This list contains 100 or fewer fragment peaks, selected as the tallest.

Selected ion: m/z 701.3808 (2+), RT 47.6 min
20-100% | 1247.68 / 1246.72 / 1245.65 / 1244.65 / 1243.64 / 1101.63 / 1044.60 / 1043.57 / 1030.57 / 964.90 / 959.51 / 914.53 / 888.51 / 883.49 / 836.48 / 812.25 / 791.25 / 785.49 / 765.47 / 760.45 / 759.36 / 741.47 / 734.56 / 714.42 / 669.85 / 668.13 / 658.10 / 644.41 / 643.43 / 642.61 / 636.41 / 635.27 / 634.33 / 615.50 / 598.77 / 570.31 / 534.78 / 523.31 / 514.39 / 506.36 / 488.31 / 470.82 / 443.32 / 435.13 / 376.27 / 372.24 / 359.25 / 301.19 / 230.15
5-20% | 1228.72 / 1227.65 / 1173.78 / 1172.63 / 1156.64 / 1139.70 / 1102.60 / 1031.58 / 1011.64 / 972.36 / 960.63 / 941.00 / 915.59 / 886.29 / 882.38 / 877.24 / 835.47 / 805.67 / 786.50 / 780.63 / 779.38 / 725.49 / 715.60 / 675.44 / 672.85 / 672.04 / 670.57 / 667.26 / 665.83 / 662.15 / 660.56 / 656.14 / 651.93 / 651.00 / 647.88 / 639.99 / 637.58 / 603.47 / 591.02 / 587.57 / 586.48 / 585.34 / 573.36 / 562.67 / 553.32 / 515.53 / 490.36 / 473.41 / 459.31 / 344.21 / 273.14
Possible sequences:
* [TMT6plex]-AAAAEAAEELAR: 0.99
PTMs: a TMT 6/10/11-plex tag on the N-terminus; Calculated mass: 1400.7462 Da; Bond coverage: 11 of 11; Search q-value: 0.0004; Order not fixed by the main ion series: none
Interpreted peaks: 301.19 b1+, 344.21 a2+, 359.25 y3+, 372.24 b2+, 443.32 b3+, 488.31 y4+, 514.39 b4+, 515.53 b4+ M+1, 643.43 b5+, 644.41 b5+ M+1, 714.42 b6+, 715.60 b6+ M+1, 741.47 y7-H2O+, 759.36 y7+, 760.45 y7+ M+1, 785.49 b7+, 786.50 b7+ M+1, 888.51 y8+, 914.53 b8+, 915.59 b8+ M+1, 959.51 y9+, 960.63 y9+ M+1, 1030.57 y10+, 1031.58 y10+ M+1, 1043.57 b9+, 1044.60 b9+ M+1, 1101.63 y11+, 1102.60 y11+ M+1, 1156.64 b10+, 1227.65 b11+, 1228.72 b11+ M+1

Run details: The sample derives from Pelagomonas calceolata. Sample details: strain: CCMP1756; material: cells; medium: Aquil synthetic seawater; mixed conditions: iron replete, deplete and resupply at high and low light, day and night, plus pooled reference; fraction: 9. The proteins were cleaved with trypsin. Measured on LTQ Orbitrap Velos (CID). Fragment masses are of low resolution, good to about 0.5 m/z.